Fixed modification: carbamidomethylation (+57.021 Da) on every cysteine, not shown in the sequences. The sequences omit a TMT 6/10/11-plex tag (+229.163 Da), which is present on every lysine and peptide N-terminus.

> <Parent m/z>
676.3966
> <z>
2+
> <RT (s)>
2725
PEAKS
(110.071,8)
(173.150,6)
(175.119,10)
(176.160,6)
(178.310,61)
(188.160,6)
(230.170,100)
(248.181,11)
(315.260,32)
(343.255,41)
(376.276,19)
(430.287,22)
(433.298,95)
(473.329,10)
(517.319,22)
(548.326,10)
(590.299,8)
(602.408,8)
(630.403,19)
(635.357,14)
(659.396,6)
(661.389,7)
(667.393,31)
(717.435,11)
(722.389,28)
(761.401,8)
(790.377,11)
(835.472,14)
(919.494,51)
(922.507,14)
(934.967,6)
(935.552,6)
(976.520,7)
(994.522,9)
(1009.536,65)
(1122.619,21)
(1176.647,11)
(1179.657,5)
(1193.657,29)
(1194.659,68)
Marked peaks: tag ion (230.170), a1 (315.260), b1 (343.255), y1 (376.276), b2 (430.287), y2 (433.298), b3 (517.319), y3 (548.326), a4 (602.408), b4 (630.403), y4 (635.357), p-H2O 2+ (667.393), b5 (717.435), y5 (722.389), y6 (835.472), b7 (919.494), y7 (922.507), b8 (976.520), y8 (1009.536)
Proposed peptide: ISSLSSDGK [99%]
Elemental formula: C52[13C]8H104N12[15N]2O20
Theoretical neutral mass: 1350.7760 Da
Precursor mass error: +1.9 ppm
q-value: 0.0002
Neutral mass: 1350.779 Da
Order not fixed by the main ion series: none

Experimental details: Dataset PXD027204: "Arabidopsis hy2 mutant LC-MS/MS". Source organism: Arabidopsis thaliana. Sample conditions: strain: Col-4; material: seedlings; genotype: wild type; medium: half-strength Murashige and Skoog, 1% sucrose, agar; fraction: 5. The protease here was trypsin. The measurements used Orbitrap Fusion Lumos as the mass spectrometer and HCD for fragmentation.